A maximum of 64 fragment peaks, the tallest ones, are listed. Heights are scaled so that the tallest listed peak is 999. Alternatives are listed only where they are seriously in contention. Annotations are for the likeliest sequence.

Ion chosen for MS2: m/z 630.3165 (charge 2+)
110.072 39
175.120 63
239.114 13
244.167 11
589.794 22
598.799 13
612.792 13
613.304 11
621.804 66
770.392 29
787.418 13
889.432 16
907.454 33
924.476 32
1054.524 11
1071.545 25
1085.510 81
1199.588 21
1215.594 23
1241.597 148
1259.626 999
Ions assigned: 175.120 = y1, 787.418 = y7, 924.476 = y8, 1071.545 = y9, 1085.510 = b10, 770.392 = y7-NH3, 907.454 = y8-NH3, 1054.524 = y9-NH3, 621.804 = precursor-NH3²⁺, 1259.626 = precursor, 110.072 = immonium H
Top hit: STFHGGQVRDR (very likely)
Modified residues: none | Elemental formula: C52H82N20O17 | Monoisotopic mass: 1258.6167 Da | Mass error: +1.4 ppm | Bonds covered: 4 of 10 | Source protein: MAP/microtubule affinity-regulating kinase 4 (MARK4, Q96L34) | Location: 567-577 | Organism: Homo sapiens | Neutral mass: 1258.618 Da | Residues whose order the peaks leave open: S1-T2, G5-D10

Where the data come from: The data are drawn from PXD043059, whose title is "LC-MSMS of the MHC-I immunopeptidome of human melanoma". Species: Homo sapiens. Conditions of this sample: extract: MHC class I immunoprecipitated peptides. The peptides were analyzed without enzymatic digestion. The instrument in this experiment was orbitrap.